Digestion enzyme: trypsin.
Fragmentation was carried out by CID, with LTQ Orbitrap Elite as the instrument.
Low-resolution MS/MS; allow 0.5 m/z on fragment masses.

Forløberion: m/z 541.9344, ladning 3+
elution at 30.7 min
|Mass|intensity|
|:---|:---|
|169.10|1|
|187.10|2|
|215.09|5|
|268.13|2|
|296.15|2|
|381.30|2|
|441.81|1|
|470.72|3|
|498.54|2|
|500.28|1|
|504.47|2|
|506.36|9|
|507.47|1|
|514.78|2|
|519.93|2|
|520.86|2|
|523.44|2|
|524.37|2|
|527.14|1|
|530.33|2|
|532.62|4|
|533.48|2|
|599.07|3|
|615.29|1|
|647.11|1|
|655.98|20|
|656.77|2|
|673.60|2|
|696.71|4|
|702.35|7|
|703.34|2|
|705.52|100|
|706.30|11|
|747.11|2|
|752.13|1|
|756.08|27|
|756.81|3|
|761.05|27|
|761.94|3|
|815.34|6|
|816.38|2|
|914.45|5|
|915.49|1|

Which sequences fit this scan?
LTVNSNISKDEM(ox)EK
Certainty: 0.99

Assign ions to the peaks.
705.52: y(12)^2
756.08: y(13)^2
655.98: y(11)^2
215.09: b(2)
599.07: y(10)^2
187.10: a(2)